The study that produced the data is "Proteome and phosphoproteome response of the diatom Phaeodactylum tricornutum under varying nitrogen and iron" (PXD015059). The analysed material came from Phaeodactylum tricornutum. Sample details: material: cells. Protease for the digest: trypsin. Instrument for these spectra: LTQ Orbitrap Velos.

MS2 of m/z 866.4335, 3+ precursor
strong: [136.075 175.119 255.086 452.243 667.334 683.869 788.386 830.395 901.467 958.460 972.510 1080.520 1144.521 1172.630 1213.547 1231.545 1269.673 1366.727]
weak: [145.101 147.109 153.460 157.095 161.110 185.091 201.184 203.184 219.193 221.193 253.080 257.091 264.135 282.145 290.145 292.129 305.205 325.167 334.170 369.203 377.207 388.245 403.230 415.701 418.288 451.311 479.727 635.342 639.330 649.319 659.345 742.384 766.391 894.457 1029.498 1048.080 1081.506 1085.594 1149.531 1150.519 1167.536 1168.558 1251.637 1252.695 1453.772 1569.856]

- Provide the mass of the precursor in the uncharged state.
  The neutral mass is 2596.279 Da, from (m/z − 1.00728) × 3.

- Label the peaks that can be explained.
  {"136.075": "immonium Y", "157.095": "int. SP-CO", "175.119": "y1", "185.091": "int. SP", "264.135": "int. QY-CO", "282.145": "int. SPP", "290.145": "y2", "292.129": "int. QY", "403.230": "y3", "452.243": "b1", "635.342": "y11^2", "649.319": "b3-H2O", "659.345": "y5", "667.334": "b3", "683.869": "y12^2", "788.386": "y6", "830.395": "b4", "894.457": "b5-CH4SO", "901.467": "y7", "958.460": "b5", "972.510": "y8", "1029.498": "b6", "1080.520": "b7-CH4SO", "1085.594": "y9", "1144.521": "b7", "1172.630": "y10", "1213.547": "b8-H2O", "1231.545": "b8", "1269.673": "y11", "1366.727": "y12", "1453.772": "y13"}

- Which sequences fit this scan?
  (+304.21)-M(+15.99)SQYQADSPPSLALQ(+0.98)QQIDR (probable)

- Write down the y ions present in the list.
  y1, y2, y3, y5, y6, y7, y8, y9, y10, y11, y12 and y13.

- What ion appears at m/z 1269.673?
  The ion y11 accounts for m/z 1269.673: the last 11 residues (PSLALQQQIDR), charge 1+.

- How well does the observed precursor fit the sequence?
  Calculated m/z 866.4321 implies an error of +1.6 ppm.